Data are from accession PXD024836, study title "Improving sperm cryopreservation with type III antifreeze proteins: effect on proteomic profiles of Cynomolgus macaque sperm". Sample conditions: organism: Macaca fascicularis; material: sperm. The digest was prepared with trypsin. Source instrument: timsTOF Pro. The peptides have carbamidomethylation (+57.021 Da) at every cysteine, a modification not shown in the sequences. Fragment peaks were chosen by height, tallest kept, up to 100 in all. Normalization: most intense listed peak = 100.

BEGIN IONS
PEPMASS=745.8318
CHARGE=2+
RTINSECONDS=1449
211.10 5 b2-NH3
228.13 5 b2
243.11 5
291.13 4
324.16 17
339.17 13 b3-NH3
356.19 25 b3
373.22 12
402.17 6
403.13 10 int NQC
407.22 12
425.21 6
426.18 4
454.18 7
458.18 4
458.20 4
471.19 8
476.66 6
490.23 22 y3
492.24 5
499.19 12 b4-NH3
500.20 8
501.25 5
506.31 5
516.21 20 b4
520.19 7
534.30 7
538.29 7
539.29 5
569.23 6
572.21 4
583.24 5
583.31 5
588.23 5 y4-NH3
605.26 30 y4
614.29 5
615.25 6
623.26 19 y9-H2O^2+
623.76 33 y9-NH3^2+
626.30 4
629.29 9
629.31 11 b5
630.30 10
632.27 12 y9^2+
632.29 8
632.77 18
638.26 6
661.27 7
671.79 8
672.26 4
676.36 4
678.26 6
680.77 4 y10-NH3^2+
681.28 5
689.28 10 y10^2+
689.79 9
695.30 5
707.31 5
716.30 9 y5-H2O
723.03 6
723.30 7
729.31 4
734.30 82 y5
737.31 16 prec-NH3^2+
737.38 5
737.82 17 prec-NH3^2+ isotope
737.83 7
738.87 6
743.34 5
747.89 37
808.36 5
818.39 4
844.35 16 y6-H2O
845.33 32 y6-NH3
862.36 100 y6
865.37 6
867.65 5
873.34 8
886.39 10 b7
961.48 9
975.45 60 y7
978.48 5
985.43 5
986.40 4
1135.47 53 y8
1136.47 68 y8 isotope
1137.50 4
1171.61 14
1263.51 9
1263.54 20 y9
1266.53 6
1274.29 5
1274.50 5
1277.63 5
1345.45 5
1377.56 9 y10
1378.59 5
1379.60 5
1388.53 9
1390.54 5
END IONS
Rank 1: INQCLQEDWER
Estimated confidence: 99%
Modifications: only the fixed ones
Elemental formula: C62H95N19O22S
Error: -8.7 ppm
Intensity explained: 60%
Backbone bonds with an ion: 8 of 10
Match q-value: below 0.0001
Measured neutral mass: 1489.649 Da